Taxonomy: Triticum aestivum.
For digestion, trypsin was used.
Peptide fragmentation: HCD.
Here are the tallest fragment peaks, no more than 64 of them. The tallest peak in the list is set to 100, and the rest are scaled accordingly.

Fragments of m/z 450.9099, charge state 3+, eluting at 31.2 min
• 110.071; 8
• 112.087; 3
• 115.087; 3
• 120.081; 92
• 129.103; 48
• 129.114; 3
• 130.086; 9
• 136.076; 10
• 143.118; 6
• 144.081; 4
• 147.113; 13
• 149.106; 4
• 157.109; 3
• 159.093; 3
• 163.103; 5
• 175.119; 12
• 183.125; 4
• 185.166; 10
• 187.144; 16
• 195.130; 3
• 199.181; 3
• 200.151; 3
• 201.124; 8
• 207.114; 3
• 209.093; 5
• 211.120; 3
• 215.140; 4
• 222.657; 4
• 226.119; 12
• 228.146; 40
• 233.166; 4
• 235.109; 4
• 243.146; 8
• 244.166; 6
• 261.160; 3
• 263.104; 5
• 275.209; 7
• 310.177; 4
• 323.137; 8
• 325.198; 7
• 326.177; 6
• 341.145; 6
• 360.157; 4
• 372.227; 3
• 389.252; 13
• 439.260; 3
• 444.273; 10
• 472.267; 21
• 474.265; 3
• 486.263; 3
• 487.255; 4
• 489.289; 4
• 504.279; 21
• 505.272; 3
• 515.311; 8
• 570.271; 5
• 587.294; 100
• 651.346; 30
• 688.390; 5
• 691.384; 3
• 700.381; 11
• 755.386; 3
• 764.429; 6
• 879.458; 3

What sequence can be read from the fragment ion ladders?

Precursor neutral mass is 1349.708 Da (m/z 450.9099, charge state 3+).

y-ion series, C-terminus onward, starting at 19.018 (water plus a proton):
y1 147.113: +128.095 = K
y2 275.209: +128.096 = K
y3 389.252: +114.043 = N
y4 504.279: +115.027 = D
y5 651.346: +147.067 = F
y6 764.429: +113.083 = L/I
y7 879.458: +115.029 = D
Spacing between the final y ion and MH+: 471.26 = a stretch of undetermined residues

b fragments, read from the N-terminus, starting with one proton (1.007):
b2 228.146: +227.139 = a gap that may be A + R, or L/I + N, or Q + V (this step gives no order)
b3 325.198: +97.052 = P
b4 472.267: +147.069 = F
b5 587.294: +115.027 = D
b6 700.381: +113.087 = L/I

Putting the steps together: [227.139]PFDLFDNKK. This is not a full sequence. Each L may be isoleucine.

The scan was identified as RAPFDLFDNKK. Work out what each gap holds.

RA weighs 227.138, for the gap of 227.139.
Calculated mass 1349.709 Da; observed 1349.708 Da.

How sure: 99%
Annotation:
mz,ion
587.294,b5+
120.081,F immonium
129.103,y1-H2O+
228.146,b2+
651.346,y5+
504.279,y4+
472.267,b4+
147.113,y1+
389.252,y3+
700.381,b6+
444.273,a4+
130.086,y1-NH3+
243.146,int NK
275.209,y2+
325.198,b3+
764.429,y6+
326.177,y5++
163.103,b3++
263.104,int FD
570.271,b5-NH3+
360.157,int PFD
235.109,int FD-CO
487.255,y4-NH3+
233.166,int LF-CO
200.151,a2+
372.227,y3-NH3+
486.263,y4-H2O+
879.458,y7+
211.120,b2-NH3+
261.160,int LF
112.087,R-NH3 immonium
129.114,a1+
195.130,y3++